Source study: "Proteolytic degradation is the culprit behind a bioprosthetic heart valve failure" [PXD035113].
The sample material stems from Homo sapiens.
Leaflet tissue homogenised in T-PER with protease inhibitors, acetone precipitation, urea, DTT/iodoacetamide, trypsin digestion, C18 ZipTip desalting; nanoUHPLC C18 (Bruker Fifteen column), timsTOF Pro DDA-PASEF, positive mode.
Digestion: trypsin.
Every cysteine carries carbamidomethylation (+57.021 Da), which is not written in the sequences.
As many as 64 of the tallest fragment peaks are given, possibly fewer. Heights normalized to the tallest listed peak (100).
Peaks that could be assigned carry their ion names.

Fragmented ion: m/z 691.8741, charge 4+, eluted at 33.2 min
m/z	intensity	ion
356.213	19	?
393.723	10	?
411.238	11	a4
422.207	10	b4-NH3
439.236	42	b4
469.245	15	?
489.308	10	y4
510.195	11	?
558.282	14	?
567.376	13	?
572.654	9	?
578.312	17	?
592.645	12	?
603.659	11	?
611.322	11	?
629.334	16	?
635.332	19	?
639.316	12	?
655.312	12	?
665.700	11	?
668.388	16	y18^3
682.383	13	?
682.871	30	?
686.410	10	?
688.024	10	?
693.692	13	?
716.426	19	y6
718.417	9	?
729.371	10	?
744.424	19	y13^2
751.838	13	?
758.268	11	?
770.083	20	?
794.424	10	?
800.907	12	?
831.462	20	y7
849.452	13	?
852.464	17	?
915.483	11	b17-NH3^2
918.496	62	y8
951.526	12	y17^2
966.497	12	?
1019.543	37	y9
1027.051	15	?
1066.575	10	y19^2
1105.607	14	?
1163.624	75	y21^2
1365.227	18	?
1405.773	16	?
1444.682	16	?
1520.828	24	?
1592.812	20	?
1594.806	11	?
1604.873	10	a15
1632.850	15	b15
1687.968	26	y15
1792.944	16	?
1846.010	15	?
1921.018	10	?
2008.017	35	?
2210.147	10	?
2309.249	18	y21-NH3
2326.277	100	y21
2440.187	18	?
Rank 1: NPNLPPETVDSLKNILTSN[+0.9840]NIDVKK
Probability: 80%
Lower-ranked matches: NPNLPPETVDSLKNILTSNN[+0.9840]IDVKK (10%)
These differ only in where the modification sits.
Protein match: Apolipoprotein D (APOD, P05090) | Location: 152-176